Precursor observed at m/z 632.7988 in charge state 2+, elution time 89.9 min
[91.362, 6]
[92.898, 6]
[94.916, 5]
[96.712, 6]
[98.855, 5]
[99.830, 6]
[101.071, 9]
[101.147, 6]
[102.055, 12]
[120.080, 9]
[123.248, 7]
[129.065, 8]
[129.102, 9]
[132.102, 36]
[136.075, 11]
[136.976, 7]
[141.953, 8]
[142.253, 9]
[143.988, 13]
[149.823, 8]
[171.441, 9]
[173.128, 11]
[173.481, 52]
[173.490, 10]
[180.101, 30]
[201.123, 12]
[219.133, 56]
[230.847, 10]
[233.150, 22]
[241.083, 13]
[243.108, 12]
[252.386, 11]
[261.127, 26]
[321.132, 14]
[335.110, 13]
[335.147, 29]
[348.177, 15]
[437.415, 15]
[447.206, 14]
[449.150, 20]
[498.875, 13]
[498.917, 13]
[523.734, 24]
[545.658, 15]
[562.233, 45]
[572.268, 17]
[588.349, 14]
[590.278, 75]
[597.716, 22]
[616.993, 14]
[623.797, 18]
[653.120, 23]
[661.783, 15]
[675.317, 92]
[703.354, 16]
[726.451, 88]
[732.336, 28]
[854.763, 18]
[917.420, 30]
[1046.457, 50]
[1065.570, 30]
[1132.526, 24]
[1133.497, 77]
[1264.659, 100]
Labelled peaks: [(675.317, "b5"), (1133.497, "b10"), (590.278, "y6"), (219.133, "y2"), (1046.457, "b9"), (562.233, "b4"), (132.102, "y1"), (917.420, "b8"), (732.336, "b6"), (261.127, "b2"), (449.150, "M[+15.9949]WD internal"), (623.797, "parent-H2O²⁺"), (572.268, "y6-H2O"), (348.177, "y3"), (447.206, "b3"), (201.123, "y2-H2O"), (102.055, "immonium E"), (243.108, "GGQ internal"), (101.071, "immonium Q")]
Proposed peptides: {"LM[+15.9949]WDIGGQESL": "99%"}
Modified residues: oxidation on M2 | Theoretical neutral mass: 1263.5805 Da | Mass error: +2.0 ppm | Share of listed intensity explained: 45% | Cleavages seen: 8 of 10 | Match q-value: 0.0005 | Observed mass: 1263.583 Da

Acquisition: The sample originates from Homo sapiens. Sample conditions: run type: fraction series; strain: SK-N-MC expressing HLA-A*02:01; material: cells; health: Ewing sarcoma; treatment: untreated; extract: HLA class I peptides (bb7.2 immunoprecipitation); fraction: 2. Digestion protocol: none (no protease). The mass spectrometer was Orbitrap Fusion.